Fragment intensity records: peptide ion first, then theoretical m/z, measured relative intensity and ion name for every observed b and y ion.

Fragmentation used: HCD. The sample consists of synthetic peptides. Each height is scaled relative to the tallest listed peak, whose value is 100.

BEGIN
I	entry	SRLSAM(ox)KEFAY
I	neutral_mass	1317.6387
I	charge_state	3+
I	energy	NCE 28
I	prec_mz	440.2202
|| m/z || Height (%) || assignment ||
|| 182.081 || 100 || y1 ||
|| 244.140 || 5 || b2 ||
|| 253.118 || 9 || y2 ||
|| 258.150 || 3 || b5(2+) ||
|| 331.668 || 1 || b6(2+) ||
|| 357.224 || 4 || b3 ||
|| 395.716 || 4 || b7(2+) ||
|| 444.257 || 15 || b4 ||
|| 460.237 || 21 || b8(2+) ||
|| 515.294 || 22 || b5 ||
|| 533.771 || 30 || b9(2+) ||
|| 569.290 || 32 || b10(2+) ||
|| 657.324 || 7 || y5 ||
|| 662.329 || 30 || b6 ||
|| 790.424 || 6 || b7 ||
|| 804.360 || 2 || y6 ||
|| 919.467 || 4 || b8 ||
END

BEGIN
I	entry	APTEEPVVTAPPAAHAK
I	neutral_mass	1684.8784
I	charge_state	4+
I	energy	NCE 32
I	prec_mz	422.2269
|| m/z || Height (%) || assignment ||
|| 147.113 || 5 || y1 ||
|| 169.097 || 9 || b2 ||
|| 218.150 || 5 || y2 ||
|| 231.134 || 2 || y7(3+) ||
|| 270.145 || 1 || b3 ||
|| 297.672 || 19 || y6(2+) ||
|| 346.198 || 100 || y7(2+) ||
|| 355.209 || 7 || y3 ||
|| 381.716 || 2 || y8(2+) ||
|| 399.187 || 4 || b4 ||
|| 426.246 || 6 || y4 ||
|| 432.240 || 1 || y9(2+) ||
|| 497.283 || 9 || y5 ||
|| 528.230 || 13 || b5 ||
|| 594.336 || 65 || y6 ||
|| 625.283 || 5 || b6 ||
|| 691.389 || 40 || y7 ||
|| 724.351 || 11 || b7 ||
|| 762.426 || 7 || y8 ||
|| 823.420 || 1 || b8 ||
|| 863.473 || 3 || y9 ||
|| 962.542 || 1 || y10 ||
END

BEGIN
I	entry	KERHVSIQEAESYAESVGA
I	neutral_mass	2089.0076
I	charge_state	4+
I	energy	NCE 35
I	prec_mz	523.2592
|| m/z || Height (%) || assignment ||
|| 147.076 || 100 || y2 ||
|| 246.145 || 6 || y3 ||
|| 258.145 || 8 || b2 ||
|| 325.690 || 1 || b5(2+) ||
|| 326.854 || 2 || b8(3+) ||
|| 333.177 || 2 || y4 ||
|| 369.868 || 2 || b9(3+) ||
|| 414.246 || 2 || b3 ||
|| 425.748 || 9 || b7(2+) ||
|| 465.572 || 5 || b12(3+) ||
|| 489.778 || 21 || b8(2+) ||
|| 551.305 || 3 || b4 ||
|| 554.299 || 50 || b9(2+) ||
|| 589.817 || 34 || b10(2+) ||
|| 650.373 || 10 || b5 ||
|| 654.339 || 31 || b11(2+) ||
|| 697.855 || 35 || b12(2+) ||
|| 737.405 || 2 || b6 ||
|| 779.386 || 26 || b13(2+) ||
|| 814.905 || 26 || b14(2+) ||
|| 850.489 || 4 || b7 ||
|| 879.426 || 13 || b15(2+) ||
|| 922.942 || 6 || b16(2+) ||
END

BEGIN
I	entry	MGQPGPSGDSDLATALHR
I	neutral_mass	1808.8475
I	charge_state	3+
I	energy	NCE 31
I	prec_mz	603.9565
|| m/z || Height (%) || assignment ||
|| 175.119 || 9 || y1 ||
|| 189.069 || 7 || b2 ||
|| 248.653 || 1 || y4(2+) ||
|| 299.177 || 4 || y5(2+) ||
|| 312.178 || 7 || y2 ||
|| 317.128 || 23 || b3 ||
|| 334.696 || 1 || y6(2+) ||
|| 425.262 || 8 || y3 ||
|| 471.202 || 1 || b5 ||
|| 496.299 || 10 || y4 ||
|| 578.291 || 1 || y11(2+) ||
|| 597.347 || 22 || y5 ||
|| 621.807 || 2 || y12(2+) ||
|| 668.384 || 19 || y6 ||
|| 670.334 || 28 || y13(2+) ||
|| 698.844 || 21 || y14(2+) ||
|| 747.371 || 100 || y15(2+) ||
|| 781.468 || 8 || y7 ||
|| 896.495 || 4 || y8 ||
|| 983.527 || 8 || y9 ||
|| 1029.394 || 2 || b11 ||
|| 1098.554 || 3 || y10 ||
|| 1155.575 || 5 || y11 ||
|| 1242.607 || 3 || y12 ||
END

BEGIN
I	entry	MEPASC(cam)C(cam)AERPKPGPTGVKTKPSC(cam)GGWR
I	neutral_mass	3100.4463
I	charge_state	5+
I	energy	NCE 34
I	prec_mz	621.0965
|| m/z || Height (%) || assignment ||
|| 175.119 || 9 || y1 ||
|| 261.090 || 46 || b2 ||
|| 410.182 || 38 || y7(2+) ||
|| 418.220 || 2 || y3 ||
|| 474.229 || 10 || y8(2+) ||
|| 475.241 || 10 || y4 ||
|| 510.933 || 7 || y14(3+) ||
|| 524.753 || 4 || y9(2+) ||
|| 562.291 || 13 || y16(3+) ||
|| 588.801 || 11 || y10(2+) ||
|| 635.272 || 11 || y5 ||
|| 666.846 || 7 || y12(2+) ||
|| 689.374 || 6 || y19(3+) ||
|| 717.370 || 7 || y13(2+) ||
|| 722.304 || 17 || y6 ||
|| 756.067 || 7 || y21(3+) ||
|| 765.896 || 8 || y14(2+) ||
|| 794.407 || 7 || y15(2+) ||
|| 809.411 || 14 || y22(3+) ||
|| 819.357 || 100 || y7 ||
|| 842.933 || 21 || y16(2+) ||
|| 862.754 || 10 || y23(3+) ||
|| 891.765 || 27 || y24(3+) ||
|| 915.444 || 22 || y25(3+) ||
|| 947.452 || 10 || y8 ||
|| 955.507 || 3 || y18(2+) ||
|| 1048.499 || 16 || y9 ||
|| 1176.594 || 5 || y10 ||
END